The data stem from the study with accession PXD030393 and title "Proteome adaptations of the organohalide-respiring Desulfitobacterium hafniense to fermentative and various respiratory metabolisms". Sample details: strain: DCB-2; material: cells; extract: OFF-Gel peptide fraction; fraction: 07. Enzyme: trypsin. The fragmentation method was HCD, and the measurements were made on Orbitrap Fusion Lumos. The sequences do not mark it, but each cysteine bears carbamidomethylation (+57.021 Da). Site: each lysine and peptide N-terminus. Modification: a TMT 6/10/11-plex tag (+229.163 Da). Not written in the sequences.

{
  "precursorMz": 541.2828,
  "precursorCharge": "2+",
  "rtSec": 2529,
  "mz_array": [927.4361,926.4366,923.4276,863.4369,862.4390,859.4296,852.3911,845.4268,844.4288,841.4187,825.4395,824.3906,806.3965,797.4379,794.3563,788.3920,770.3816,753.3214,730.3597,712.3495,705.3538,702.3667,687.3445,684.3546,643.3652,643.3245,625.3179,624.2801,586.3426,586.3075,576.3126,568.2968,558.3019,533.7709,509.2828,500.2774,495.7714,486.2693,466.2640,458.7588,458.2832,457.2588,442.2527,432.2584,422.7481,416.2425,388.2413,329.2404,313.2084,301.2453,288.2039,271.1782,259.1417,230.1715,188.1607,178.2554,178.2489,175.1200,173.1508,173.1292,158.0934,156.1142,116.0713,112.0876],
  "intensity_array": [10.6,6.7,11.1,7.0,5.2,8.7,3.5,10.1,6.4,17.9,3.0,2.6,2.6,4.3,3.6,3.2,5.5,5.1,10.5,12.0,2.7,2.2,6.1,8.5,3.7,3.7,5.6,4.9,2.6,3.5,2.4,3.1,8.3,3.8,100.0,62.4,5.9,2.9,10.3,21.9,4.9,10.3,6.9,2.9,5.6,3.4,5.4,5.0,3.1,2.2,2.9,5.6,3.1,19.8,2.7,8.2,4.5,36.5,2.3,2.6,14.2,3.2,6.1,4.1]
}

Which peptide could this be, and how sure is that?
VEQGM[+31.9898]TR, high, 90%

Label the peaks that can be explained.
imm(R-17) 112.0876, y1-17 158.0934, y1 175.1200, whole tag 230.1715, y2-17 259.1417, a1 301.2453, b1 329.2404, b2 458.2832, b3 586.3426, y5 624.2801, b4 643.3652, y6 753.3214, b5-18 788.3920, b5 806.3965

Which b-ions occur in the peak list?
b1, b2, b3, b4 and b5.

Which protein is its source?
Exodeoxyribonuclease 7 large subunit (xseA, Q24V00), residues 327 to 333.

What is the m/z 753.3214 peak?
Ion: y6. m/z: 753.3214. Corresponds to the last 6 residues (EQGMTR), charge 1+.